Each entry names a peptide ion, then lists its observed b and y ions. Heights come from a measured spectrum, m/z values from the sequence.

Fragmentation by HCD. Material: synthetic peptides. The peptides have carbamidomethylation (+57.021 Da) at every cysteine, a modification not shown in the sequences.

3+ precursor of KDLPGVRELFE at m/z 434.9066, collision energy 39
148.060  100 (y1);
244.129  23 (b2);
295.129  9 (y2);
357.213  27 (b3);
383.732  6 (b7²⁺);
448.253  28 (b8²⁺);
504.795  5 (b9²⁺);
511.287  19 (b5);
610.356  2 (b6);
693.357  2 (y5);
766.457  4 (b7);
895.500  9 (b8);
946.499  2 (y8);
1008.584  2 (b9)

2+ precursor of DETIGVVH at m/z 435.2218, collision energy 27
156.077  70 (y1);
245.077  68 (b2);
255.145  43 (y2);
262.663  4 (y5²⁺);
313.187  2 (y6²⁺);
346.124  25 (b3);
354.214  6 (y3);
411.235  100 (y4);
524.319  37 (y5);
625.367  53 (y6)

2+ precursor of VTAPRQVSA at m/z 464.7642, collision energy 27
177.087  24 (y2);
201.123  34 (b2);
327.190  5 (b6²⁺);
329.188  13 (y6²⁺);
364.706  15 (y7²⁺);
376.724  4 (b7²⁺);
415.230  5 (y8²⁺);
420.240  6 (b8²⁺);
560.315  3 (y5);
653.373  12 (b6);
657.368  90 (y6);
728.405  100 (y7);
752.441  26 (b7);
829.453  43 (y8)

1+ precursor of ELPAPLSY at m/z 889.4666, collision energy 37
182.081  28 (y1);
243.134  51 (b2);
269.113  74 (y2);
340.187  23 (b3);
382.197  15 (y3);
411.224  4 (b4);
479.250  100 (y4);
508.277  2 (b5);
550.287  14 (y5);
647.340  6 (y6)

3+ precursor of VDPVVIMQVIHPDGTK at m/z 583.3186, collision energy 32
147.113  10 (y1);
215.103  34 (b2);
305.182  21 (y3);
312.155  24 (b3);
327.664  6 (y6²⁺);
384.206  3 (y7²⁺);
411.224  13 (b4);
420.209  7 (y4);
433.740  4 (y8²⁺);
497.769  13 (y9²⁺);
510.292  4 (b5);
517.262  81 (y5);
563.290  61 (y10²⁺);
619.832  53 (y11²⁺);
654.321  45 (y6);
669.366  100 (y12²⁺);
718.900  21 (y13²⁺);
767.405  66 (y7);
824.940  3 (y15²⁺);
866.473  33 (y8);
994.532  24 (y9);
1125.572  41 (y10);
1238.656  16 (y11);
1337.725  7 (y12)